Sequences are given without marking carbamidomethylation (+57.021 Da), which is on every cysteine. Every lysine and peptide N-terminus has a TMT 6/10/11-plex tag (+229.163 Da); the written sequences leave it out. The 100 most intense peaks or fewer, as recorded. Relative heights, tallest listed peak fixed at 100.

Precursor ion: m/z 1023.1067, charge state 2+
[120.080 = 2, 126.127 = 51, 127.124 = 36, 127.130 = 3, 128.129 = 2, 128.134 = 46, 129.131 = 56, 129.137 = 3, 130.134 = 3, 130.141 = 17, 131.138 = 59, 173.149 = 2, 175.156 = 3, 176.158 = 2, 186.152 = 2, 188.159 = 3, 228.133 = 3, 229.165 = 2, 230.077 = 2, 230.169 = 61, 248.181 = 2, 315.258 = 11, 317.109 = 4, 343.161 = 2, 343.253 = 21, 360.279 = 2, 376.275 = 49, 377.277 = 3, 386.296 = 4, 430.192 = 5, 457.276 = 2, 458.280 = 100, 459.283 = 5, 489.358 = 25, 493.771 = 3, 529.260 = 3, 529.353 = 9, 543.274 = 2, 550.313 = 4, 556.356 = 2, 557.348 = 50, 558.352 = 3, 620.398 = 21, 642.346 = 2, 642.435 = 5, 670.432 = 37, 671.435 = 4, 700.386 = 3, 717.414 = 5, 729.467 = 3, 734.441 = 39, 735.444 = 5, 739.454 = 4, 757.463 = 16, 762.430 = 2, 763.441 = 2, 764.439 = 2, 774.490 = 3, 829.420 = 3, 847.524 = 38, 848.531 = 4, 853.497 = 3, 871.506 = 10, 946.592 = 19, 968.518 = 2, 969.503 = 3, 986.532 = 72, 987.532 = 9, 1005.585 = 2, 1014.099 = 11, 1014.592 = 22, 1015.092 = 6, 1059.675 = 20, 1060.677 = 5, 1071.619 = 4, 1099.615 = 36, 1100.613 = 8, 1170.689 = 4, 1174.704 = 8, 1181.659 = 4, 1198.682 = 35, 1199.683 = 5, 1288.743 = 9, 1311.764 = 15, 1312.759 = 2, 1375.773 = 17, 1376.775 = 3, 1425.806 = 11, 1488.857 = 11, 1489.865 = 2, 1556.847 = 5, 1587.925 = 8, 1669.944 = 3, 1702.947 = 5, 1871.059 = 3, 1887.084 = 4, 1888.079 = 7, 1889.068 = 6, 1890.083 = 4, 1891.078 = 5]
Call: LDVLSNDLVINMLK
Confidence: almost certain, 99%
Also possible: -
PTMs: only the fixed ones | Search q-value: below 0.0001 | Source protein: Fructose-1,6-bisphosphatase 1 (FBP1, A0ABI7WF20) | Position in protein: 74-87 | Organism: Felis catus | Observed mass: 2044.199 Da | Order not fixed by the main ion series: none
Ions assigned:
126.127 reporter ion
127.124 reporter ion
127.130 reporter ion
128.129 reporter ion
128.134 reporter ion
129.131 reporter ion
129.137 reporter ion
130.134 reporter ion
130.141 reporter ion
131.138 reporter ion
228.133 int IN
230.077 int ND
230.169 intact tag
315.258 a1
317.109 int SND
343.161 int NDL
343.253 b1
376.275 y1
377.277 y1 iso1
430.192 int LSND
458.280 b2
459.283 b2 iso1
489.358 y2
529.353 a3
557.348 b3
558.352 b3 iso1
620.398 y3
642.435 a4
670.432 b4
671.435 b4 iso1
717.414 y4-NH3
729.467 a5
734.441 y4
735.444 y4 iso1
739.454 b5-H2O
757.463 b5
847.524 y5
848.531 y5 iso1
853.497 b6-H2O
871.506 b6
946.592 y6
968.518 b7-H2O
969.503 b7-NH3
986.532 b7
987.532 b7 iso1
1014.099 precursor-H2O++
1014.592 precursor-NH3++
1015.092 precursor-NH3++ iso1
1059.675 y7
1060.677 y7 iso1
1071.619 a8
1099.615 b8
1100.613 b8 iso1
1170.689 a9
1174.704 y8
1181.659 b9-NH3
1198.682 b9
1199.683 b9 iso1
1288.743 y9
1311.764 b10
1312.759 b10 iso1
1375.773 y10
1376.775 y10 iso1
1425.806 b11
1488.857 y11
1489.865 y11 iso1
1556.847 b12
1587.925 y12
1669.944 b13
1702.947 y13

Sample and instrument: The specimen is from Felis catus. Conditions of this sample: material: kidney cortex. The digest was prepared with trypsin. Acquisition was done on Orbitrap Fusion Lumos.